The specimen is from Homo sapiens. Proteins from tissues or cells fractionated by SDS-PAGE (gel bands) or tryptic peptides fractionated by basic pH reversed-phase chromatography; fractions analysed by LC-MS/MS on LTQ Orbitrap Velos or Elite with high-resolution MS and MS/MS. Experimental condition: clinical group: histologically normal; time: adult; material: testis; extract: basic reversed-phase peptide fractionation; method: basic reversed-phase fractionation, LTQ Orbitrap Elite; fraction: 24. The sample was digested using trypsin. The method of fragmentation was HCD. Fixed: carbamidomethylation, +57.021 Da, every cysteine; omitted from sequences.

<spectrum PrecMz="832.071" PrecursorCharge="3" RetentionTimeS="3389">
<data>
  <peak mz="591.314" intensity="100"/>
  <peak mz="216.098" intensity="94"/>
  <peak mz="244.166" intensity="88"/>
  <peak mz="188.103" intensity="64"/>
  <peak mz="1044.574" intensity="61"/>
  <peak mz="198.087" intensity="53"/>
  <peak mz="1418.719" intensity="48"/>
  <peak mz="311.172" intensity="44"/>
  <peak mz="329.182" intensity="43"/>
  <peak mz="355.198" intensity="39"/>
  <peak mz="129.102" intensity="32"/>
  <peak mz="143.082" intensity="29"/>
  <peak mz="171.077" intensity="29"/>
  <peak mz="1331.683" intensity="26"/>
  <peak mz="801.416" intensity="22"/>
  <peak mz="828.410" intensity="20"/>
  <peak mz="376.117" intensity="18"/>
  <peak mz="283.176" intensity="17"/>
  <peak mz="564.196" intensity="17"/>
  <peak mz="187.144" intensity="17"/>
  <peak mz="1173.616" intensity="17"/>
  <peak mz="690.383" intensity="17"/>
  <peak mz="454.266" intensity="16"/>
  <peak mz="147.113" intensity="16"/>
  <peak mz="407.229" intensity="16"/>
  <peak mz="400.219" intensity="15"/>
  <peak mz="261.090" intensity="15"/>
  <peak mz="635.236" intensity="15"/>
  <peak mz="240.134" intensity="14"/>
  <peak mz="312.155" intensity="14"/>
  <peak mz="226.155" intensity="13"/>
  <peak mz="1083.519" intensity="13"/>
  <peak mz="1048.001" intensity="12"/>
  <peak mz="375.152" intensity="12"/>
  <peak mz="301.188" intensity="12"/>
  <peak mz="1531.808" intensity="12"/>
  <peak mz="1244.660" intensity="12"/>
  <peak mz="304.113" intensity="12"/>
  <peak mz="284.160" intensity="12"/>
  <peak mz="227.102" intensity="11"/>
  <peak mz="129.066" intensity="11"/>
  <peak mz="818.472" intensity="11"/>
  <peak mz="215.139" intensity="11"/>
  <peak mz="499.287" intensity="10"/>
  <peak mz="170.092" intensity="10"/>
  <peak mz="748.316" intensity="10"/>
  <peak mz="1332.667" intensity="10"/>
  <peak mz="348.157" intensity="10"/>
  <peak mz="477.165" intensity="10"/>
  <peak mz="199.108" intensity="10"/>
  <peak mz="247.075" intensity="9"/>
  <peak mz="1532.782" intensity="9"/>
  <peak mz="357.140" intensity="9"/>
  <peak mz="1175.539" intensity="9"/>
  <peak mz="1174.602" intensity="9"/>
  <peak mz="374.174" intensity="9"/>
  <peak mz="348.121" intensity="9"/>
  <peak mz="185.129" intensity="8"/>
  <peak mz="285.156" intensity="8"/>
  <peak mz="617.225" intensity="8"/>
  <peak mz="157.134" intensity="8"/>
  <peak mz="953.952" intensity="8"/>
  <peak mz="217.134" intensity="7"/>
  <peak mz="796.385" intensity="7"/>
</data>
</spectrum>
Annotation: y1 +K 147.113, y2 +P 244.166, y3 +Y 407.229, y5 +PS 591.314, y6 +V 690.383, y7 +K 818.472, y9 +PE 1044.574, y10 +E 1173.616, y11 +A 1244.660, y12 +S 1331.683, y13 +S 1418.719, y14 +I 1531.808, y17(2+) +DME 953.952, y19(2+) +ST 1048.001, y20(2+) +A 1083.519, b2 +NT 216.098, b3 +L 329.182, b4 +A 400.219, y1-H2O 129.102, y2-H2O 226.155, b2-H2O 198.087, b3-H2O 311.172, b3-NH3 312.155, a2 188.103, a3 301.188, internal LA-CO 157.134, internal LA 185.129, internal TL-CO 187.144, internal EP-CO 199.108, internal TL 215.139, internal EP 227.102, internal DM 247.075, internal ME 261.090, internal VPS 284.160, internal STD 304.113, internal TDM 348.121, internal PSY 348.157, internal PEK 355.198, internal MEI 374.174, internal ASTD 375.152, internal DME 376.117, internal PEKV 454.266, internal TDME 477.165
Leading candidate: NTLASTDMEISSAEPEKVPSYPK (99%)
Elemental formula: C107H172N26O40S
Species: Homo sapiens
Precursor neutral mass: 2493.191 Da
Residues the ladder does not order: N1-T2, S5-T6, D7-E9, P15-E16, P19-S20